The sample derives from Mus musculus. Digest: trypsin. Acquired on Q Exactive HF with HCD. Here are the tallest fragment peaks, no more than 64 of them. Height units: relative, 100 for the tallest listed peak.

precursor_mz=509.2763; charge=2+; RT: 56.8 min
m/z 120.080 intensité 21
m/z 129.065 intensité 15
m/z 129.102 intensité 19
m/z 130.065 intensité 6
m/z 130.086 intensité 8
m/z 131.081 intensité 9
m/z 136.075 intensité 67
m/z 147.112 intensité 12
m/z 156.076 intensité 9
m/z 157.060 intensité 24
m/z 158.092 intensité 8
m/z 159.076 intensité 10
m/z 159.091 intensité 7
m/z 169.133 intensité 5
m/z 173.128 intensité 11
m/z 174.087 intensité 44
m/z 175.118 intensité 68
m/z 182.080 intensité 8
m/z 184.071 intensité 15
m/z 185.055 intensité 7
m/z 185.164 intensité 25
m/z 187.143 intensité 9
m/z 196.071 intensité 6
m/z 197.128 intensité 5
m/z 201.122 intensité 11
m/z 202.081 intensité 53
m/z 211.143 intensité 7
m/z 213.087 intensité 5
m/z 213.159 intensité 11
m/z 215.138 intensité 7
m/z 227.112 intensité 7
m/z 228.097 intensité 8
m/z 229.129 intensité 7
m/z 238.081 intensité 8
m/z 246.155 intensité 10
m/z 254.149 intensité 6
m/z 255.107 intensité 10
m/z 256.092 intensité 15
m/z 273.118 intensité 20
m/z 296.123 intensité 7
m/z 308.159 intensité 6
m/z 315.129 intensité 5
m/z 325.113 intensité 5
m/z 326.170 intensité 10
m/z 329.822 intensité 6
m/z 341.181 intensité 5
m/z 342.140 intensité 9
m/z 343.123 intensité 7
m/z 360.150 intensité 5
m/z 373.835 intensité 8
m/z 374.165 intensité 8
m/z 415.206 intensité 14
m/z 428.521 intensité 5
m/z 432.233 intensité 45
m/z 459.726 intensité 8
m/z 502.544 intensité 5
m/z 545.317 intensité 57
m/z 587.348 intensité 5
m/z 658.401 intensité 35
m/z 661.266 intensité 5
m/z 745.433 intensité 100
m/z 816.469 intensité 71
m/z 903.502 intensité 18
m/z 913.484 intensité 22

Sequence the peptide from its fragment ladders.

At charge 2+, a precursor m/z of 509.2763 gives a neutral mass of 1016.538 Da.

y ions in order from the C-terminus, measured from water plus a proton (19.018):
y1 175.118: +156.100 = R
y2 246.155: +71.037 = A
y3 432.233: +186.078 = W
y4 545.317: +113.084 = L/I
y5 658.401: +113.084 = L/I
y6 745.433: +87.032 = S
y7 816.469: +71.036 = A
y8 903.502: +87.033 = S
How far from the last y ion to MH+? 114.04 = N

Starting from a proton (1.007), the b series reads from the N-terminus:
b2 202.081: +201.074 = a mass that would fit N + S
b3 273.118: +71.037 = A
b4 360.150: +87.032 = S

The peptide that matches is NSASLIWAR, with a calculated mass of 1016.540 Da. Caveat: nothing in these steps tells L from I.

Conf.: confident, 99%
Annotated peaks: 131.081: SA-CO internal, 158.092: y1-NH3, 159.076: SA internal, 159.091: W immonium, 173.128: SL-CO internal, 174.087: a2, 175.118: y1, 184.071: b2-H2O, 185.055: b2-NH3, 201.122: SL internal, 202.081: b2, 229.129: y2-NH3, 246.155: y2, 255.107: b3-H2O, 256.092: b3-NH3, 273.118: b3, 342.140: b4-H2O, 343.123: b4-NH3, 360.150: b4, 415.206: y3-NH3, 432.233: y3, 545.317: y4, 658.401: y5, 745.433: y6, 816.469: y7, 903.502: y8